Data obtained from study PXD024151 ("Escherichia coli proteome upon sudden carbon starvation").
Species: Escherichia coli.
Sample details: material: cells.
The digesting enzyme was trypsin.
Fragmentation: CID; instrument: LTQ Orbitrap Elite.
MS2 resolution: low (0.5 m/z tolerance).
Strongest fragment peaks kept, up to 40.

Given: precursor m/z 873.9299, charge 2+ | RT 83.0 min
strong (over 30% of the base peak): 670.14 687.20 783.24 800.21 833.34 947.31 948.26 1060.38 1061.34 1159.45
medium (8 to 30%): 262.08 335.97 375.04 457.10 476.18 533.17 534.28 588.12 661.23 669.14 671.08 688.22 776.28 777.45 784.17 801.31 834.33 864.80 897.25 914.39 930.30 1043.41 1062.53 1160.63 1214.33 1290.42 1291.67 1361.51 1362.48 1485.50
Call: GDNVAMVINGDQGTISR, 0.99
PTMs: none | Molecular formula: C70H119N23O27S | Intensity explained: 96% | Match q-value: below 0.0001 | Taxon: Escherichia coli | Measured neutral mass: 1745.845 Da | Order not shown by the fragments: G1-V4, S16-R17
Peak annotations:
262.08	y_2
375.04	y_3
457.10	b_5
476.18	y_4
533.17	y_5
534.28	y_5 13C
588.12	b_6
661.23	y_6
669.14	b_7-18
670.14	b_7-17
671.08	b_7-17 13C
687.20	b_7
688.22	b_7 13C
776.28	y_7
777.45	y_7 13C
783.24	b_8-17
784.17	b_8-17 13C
800.21	b_8
801.31	b_8 13C
833.34	y_8
834.33	y_8 13C
864.80	prec-18^2+
897.25	b_9-17
914.39	b_9
930.30	y_9-17
947.31	y_9
948.26	y_9 13C
1043.41	y_10-17
1060.38	y_10
1061.34	y_10 13C
1159.45	y_11
1160.63	y_11 13C
1214.33	b_12
1290.42	y_12
1361.51	y_13
1362.48	y_13 13C
1485.50	b_15